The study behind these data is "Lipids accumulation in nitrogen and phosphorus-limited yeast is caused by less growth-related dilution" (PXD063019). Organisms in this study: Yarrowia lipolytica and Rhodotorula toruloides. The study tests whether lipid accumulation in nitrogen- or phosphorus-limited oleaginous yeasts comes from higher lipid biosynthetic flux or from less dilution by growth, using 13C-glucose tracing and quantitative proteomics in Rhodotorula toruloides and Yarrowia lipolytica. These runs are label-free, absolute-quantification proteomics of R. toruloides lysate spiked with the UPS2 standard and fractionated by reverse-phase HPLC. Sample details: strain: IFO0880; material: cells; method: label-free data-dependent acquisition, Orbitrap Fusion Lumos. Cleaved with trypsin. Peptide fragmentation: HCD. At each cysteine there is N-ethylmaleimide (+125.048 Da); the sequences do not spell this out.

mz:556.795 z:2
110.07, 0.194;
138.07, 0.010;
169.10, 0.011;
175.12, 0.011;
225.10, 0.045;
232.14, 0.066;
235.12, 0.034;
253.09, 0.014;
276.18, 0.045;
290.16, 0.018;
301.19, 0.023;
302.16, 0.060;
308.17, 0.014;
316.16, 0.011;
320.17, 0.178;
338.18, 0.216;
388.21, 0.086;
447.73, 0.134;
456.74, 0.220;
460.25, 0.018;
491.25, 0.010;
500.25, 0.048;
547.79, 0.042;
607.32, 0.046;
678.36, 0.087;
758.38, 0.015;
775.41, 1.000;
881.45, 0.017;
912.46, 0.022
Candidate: LSHPAFVEGR
Probability correct: 99%
Monoisotopic mass: 1111.5774 Da
Matched intensity: 93%
Bonds covered: 8 of 9
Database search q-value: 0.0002
Cleavage: one end was not made by the enzyme
Order not fixed by the main ion series: V7-E8
Fragment annotation: 775.41 y7 | 456.74 y8++ | 338.18 b3 | 110.07 immonium H | 320.17 b3-H2O | 447.73 y8-H2O++ | 678.36 y6 | 388.21 y7++ | 232.14 y2 | 500.25 y9++ | 607.32 y5 | 225.10 internal-SH | 547.79 precursor-H2O++ | 235.12 internal-HP | 912.46 y8 | 460.25 y4 | 881.45 b8 | 758.38 y7-NH3 | 316.16 internal-PAF | 175.12 y1 | 169.10 internal-PA | 491.25 y9-H2O++